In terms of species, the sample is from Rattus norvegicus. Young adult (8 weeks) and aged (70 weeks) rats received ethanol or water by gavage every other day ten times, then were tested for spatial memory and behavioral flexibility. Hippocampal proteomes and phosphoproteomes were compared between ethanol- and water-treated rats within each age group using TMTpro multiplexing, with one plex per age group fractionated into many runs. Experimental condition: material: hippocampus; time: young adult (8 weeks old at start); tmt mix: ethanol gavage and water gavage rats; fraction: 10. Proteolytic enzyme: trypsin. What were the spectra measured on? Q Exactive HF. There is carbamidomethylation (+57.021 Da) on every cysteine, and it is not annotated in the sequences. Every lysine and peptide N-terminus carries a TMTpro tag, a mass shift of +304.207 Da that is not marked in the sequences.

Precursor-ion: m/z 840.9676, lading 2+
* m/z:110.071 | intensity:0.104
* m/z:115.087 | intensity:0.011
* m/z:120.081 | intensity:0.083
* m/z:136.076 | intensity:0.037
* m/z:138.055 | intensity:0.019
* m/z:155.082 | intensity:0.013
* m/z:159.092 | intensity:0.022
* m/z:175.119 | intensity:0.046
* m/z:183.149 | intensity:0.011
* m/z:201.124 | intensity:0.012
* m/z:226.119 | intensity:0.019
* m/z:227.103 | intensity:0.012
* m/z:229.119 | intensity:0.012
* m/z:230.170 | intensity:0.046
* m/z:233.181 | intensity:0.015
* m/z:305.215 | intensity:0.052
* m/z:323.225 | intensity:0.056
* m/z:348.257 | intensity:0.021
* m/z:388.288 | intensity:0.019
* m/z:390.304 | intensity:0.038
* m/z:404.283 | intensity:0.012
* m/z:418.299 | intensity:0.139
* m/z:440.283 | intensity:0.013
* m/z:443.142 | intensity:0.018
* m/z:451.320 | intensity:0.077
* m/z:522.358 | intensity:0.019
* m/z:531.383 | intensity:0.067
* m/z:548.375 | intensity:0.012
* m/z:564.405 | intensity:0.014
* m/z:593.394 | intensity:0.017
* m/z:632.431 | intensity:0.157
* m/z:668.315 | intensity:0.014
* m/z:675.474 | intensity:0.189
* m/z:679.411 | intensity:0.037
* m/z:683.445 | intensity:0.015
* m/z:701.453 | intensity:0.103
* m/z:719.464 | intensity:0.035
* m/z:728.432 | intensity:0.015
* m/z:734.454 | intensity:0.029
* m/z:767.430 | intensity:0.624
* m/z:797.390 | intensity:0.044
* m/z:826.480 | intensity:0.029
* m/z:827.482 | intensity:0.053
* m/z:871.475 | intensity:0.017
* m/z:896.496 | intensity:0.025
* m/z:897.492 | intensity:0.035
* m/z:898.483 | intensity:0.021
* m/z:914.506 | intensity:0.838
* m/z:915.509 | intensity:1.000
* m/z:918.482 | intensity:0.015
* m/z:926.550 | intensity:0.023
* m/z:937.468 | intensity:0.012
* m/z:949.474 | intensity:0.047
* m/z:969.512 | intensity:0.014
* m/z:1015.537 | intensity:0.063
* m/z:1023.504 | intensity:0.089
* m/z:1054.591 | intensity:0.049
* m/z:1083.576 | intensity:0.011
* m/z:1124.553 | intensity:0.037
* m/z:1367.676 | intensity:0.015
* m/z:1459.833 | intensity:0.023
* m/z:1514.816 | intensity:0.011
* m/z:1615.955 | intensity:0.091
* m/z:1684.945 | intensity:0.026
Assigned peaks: 451.320: y1, 522.358: y2, 404.283: b1, 767.430: b4, 120.081: imm(F), 305.215: tag ion
Sequence: VSEFFMNAK (0.95)
Molecular formula: C65[13C]14H123N13[15N]4O20S
Monoisotopic mass: 1679.9202 Da
Error: +0.3 ppm
Matched intensity: 18%
Protein's organism: Rattus norvegicus
Precursor neutral mass: 1679.921 Da